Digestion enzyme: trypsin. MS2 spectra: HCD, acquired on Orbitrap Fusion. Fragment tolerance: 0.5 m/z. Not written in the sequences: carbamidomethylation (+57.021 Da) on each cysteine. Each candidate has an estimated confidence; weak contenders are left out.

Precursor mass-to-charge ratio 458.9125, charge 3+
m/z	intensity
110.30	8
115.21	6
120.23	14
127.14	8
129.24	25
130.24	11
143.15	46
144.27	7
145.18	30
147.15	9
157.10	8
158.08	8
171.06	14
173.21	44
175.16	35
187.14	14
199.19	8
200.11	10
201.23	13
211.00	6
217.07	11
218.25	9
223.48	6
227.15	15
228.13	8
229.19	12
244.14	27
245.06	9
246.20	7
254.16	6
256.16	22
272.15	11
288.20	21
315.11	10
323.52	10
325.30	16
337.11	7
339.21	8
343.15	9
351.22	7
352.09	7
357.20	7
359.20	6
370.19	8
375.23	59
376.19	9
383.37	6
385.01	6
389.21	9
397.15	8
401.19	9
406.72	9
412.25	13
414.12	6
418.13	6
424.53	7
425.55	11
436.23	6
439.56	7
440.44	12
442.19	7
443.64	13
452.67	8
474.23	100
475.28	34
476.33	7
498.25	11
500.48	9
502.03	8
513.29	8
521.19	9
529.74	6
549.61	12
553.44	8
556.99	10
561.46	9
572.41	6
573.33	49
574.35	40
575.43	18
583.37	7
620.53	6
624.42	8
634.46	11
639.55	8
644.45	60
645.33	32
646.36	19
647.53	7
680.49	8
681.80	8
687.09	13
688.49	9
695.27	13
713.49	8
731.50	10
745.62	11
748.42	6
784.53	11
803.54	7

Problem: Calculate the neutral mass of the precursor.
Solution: Evaluating 3 × (m/z − 1.00728) gives 1373.716 Da.

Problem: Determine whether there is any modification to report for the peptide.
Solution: None.

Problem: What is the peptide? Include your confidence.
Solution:
#1 ATTDADGVAVVSLR: 99%

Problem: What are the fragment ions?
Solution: 145.18 a2, 157.10 y1-H2O, 158.08 y1-NH3, 173.21 b2, 175.16 y1, 256.16 b3-H2O, 288.20 y2, 375.23 y3, 376.19 y3 isotope, 389.21 b4, 474.23 y4, 475.28 y4 isotope, 573.33 y5, 644.45 y6, 645.33 y6 isotope